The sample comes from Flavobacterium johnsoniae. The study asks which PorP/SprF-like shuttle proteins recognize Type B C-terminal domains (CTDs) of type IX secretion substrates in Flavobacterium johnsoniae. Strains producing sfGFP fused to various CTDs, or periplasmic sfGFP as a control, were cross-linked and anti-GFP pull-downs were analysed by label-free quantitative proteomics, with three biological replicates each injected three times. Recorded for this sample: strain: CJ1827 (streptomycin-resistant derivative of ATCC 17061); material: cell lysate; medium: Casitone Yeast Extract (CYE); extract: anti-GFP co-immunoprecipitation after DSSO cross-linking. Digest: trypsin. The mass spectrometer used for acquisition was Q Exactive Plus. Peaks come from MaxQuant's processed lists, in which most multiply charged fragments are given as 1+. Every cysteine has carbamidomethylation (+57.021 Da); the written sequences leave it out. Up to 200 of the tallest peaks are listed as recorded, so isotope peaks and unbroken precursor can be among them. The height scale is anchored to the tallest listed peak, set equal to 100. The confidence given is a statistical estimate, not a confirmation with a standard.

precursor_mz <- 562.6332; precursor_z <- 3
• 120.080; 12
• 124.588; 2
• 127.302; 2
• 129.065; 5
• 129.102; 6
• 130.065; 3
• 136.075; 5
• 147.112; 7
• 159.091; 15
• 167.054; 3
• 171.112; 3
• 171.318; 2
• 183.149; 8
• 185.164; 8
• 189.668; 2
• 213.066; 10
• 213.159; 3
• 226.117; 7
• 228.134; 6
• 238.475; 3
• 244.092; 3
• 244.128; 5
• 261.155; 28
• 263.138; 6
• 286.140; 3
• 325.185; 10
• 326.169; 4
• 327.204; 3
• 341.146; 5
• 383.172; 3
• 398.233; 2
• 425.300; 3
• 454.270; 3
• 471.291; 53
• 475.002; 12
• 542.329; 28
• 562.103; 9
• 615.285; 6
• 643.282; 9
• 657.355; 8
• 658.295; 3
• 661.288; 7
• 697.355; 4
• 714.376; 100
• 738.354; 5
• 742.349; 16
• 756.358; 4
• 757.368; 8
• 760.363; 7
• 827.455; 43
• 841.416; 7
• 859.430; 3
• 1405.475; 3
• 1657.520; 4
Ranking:
* AGDW[Trp->Kynurenin]GGIVVLGDAPINK (prob. 0.85)
* anything else (prob. 0.15)
PTMs: oxidation to kynurenine on W4
Calculated monoisotopic mass: 1684.8784 Da
Precursor mass error: -0.4 ppm
Intensity explained: 75%
Backbone bonds with an ion: 11 of 16
Species: Flavobacterium johnsoniae
Peak assignments: 129.065 b2+; 129.102 y1-H2O+; 147.112 y1+; 159.091 imm(W); 171.112 int(GI); 185.164 int(IV-CO); 213.159 int(IV); 228.134 int(IN); 244.092 b3+; 244.128 y2-NH3+; 261.155 y2+; 286.140 int(LGD); 325.185 int(PIN); 327.204 int(GGIV); 341.146 int(GDAP); 471.291 y4+; 542.329 y5+; 643.282 b7-H2O+; 657.355 y6+; 661.288 b7+; 697.355 y7-NH3+; 714.376 y7+; 742.349 b8-H2O+; 760.363 b8+; 827.455 y8+; 841.416 b9-H2O+; 859.430 b9+